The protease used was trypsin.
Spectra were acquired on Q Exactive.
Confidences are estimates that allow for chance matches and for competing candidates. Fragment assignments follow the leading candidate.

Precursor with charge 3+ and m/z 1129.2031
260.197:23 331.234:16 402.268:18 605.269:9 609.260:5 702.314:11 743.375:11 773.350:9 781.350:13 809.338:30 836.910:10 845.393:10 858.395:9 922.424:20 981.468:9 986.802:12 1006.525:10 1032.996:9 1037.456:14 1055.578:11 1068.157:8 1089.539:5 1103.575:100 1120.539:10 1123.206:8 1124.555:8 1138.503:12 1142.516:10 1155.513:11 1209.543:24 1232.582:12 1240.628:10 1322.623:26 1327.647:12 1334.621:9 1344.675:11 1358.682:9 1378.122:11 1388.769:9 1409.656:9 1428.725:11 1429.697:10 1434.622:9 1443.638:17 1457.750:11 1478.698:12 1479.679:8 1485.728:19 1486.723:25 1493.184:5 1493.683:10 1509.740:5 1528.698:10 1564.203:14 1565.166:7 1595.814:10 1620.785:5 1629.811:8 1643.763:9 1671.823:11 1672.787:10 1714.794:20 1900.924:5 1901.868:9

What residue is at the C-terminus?
K, that is, lysine.

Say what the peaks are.
260.20: y(2) +LK
331.23: y(3) +A
402.27: y(4) +A
1006.53: y(10)
1103.58: y(11) +P
1240.63: y(12) +H
1327.65: y(13) +S
1428.73: y(14) +T
1485.73: y(15) +G
743.38: y(15) 2+
1671.82: y(16) +W
1124.56: y(22) 2+
1232.58: y(24) 2+ +DT
809.34: b(8)
922.42: b(9) +I
1037.46: b(10) +D
1138.50: b(11) +T
1209.54: b(12) +A
605.27: b(12) 2+
1322.62: b(13) +I
1409.66: b(14) +S
1643.76: b(16) +SF
1714.79: b(17) +A
1478.70: b(15)-H2O
1479.68: b(15)-NH3
1434.62: b(28)-NH3 2+
781.35: a(8)
1123.21: precursor-H2O 3+
1486.72: y(15) iso1

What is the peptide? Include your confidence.
AIEN[Deamidated]GADHIDTAISSFAWGTSHPGTESMVAALK
Chance of being right: 0.85

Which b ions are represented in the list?
b8, b9, b10, b11, b12, b13, b14, b16 and b17.

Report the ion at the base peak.
m/z 1103.575: y(11), the last 11 residues (PGTESMVAALK), charge 1+.